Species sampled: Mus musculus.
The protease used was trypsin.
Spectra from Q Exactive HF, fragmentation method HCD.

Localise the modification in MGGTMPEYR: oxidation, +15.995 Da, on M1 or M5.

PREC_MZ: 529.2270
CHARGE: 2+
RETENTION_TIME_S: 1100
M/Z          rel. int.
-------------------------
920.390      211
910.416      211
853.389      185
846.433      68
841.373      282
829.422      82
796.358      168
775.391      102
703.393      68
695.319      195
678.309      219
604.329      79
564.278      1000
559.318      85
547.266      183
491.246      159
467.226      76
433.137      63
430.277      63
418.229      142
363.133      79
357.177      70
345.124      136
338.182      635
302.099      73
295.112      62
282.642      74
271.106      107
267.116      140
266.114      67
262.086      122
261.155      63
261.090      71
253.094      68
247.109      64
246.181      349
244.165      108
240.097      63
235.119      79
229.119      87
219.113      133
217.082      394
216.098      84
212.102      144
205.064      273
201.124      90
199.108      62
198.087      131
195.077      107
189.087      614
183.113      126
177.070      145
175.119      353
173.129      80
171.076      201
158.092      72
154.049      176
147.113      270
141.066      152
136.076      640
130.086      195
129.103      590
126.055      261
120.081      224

Localization to M1 is in line with b2 at 205.064, y5 at 695.319 and y8 at 910.416; localization to M5 is not. Localized to M1: M[+15.9949]GGTMPEYR.

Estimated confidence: almost certain, 99%
Fragment assignments: y4 at 564.278; imm Y at 136.076; y2 at 338.182; y1 at 175.119; b2 at 205.064; y8 at 910.416; y5 at 695.319; y7 at 853.389; b2-CH4SO at 141.066; a2 at 177.070; b4-H2O at 345.124; b3-CH4SO at 198.087; b3 at 262.086; GGT internal at 216.098; b4 at 363.133; y3 at 467.226; y4 2+ at 282.642; y1-NH3 at 158.092